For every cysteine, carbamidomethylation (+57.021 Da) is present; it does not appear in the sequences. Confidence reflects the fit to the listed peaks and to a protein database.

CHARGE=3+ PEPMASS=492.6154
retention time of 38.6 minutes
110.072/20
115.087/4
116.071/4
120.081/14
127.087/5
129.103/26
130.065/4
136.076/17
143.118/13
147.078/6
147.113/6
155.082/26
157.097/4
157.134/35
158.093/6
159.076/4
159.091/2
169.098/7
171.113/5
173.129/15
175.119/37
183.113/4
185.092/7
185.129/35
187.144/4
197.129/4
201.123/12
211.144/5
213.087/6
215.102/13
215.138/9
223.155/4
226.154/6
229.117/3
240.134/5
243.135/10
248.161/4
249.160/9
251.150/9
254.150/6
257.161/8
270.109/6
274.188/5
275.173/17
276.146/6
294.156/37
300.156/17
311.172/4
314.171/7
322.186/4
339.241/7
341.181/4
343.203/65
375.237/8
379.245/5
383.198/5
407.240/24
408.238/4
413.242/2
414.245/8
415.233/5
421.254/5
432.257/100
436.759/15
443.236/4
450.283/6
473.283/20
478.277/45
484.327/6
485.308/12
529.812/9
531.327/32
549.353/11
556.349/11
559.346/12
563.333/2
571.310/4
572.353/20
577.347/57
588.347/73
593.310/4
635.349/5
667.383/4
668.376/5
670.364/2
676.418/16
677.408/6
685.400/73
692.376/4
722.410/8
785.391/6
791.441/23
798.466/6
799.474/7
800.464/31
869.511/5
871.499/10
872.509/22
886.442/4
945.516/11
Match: GVHLAVVDPGVGTVR
Confidence in the match: 0.99
Error: -0.8 ppm | Share of listed intensity explained: 70% | Bonds covered: 13 of 14 | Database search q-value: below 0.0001
Annotation: 432.26 -> y4, 685.40 -> y7, 588.35 -> y6, 343.20 -> y7^2, 577.35 -> b6, 478.28 -> b5, 175.12 -> y1, 294.16 -> b3, 185.13 -> internal LA, 157.13 -> internal LA-28, 531.33 -> y5, 155.08 -> internal PG, 129.10 -> a2, 407.24 -> b4, 791.44 -> b8, 110.07 -> immonium H, 676.42 -> b7, 173.13 -> internal TV-28, 215.10 -> internal VD, 143.12 -> internal AV-28, 201.12 -> internal TV, 945.52 -> b10, 549.35 -> a6, 251.15 -> internal HL, 414.25 -> y4-18, 375.24 -> y3, 257.16 -> y2-17, 185.09 -> internal DP-28, 314.17 -> internal VVD, 276.15 -> b3-18, 270.11 -> internal DPG, 450.28 -> a5, 213.09 -> internal DP, 254.15 -> internal PGV, 158.09 -> y1-17, 668.38 -> y7-17, 379.25 -> a4, 127.09 -> internal PG-28, 171.11 -> internal AV, 274.19 -> y2, 415.23 -> y4-17, 421.25 -> internal VHLA, 183.11 -> internal TV-18, 322.19 -> internal HLA, 667.38 -> y7-18, 311.17 -> internal PGVG, 157.10 -> b2, 223.16 -> internal HL-28, 159.08 -> internal GT

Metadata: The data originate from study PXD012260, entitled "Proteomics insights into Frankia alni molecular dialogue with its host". The sample derives from Frankia alni ACN14a. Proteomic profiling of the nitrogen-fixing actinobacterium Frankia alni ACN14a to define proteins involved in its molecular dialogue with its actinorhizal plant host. Conditions of this sample: strain: ACN14a. The peptides result from digestion with trypsin. Acquired on Q Exactive.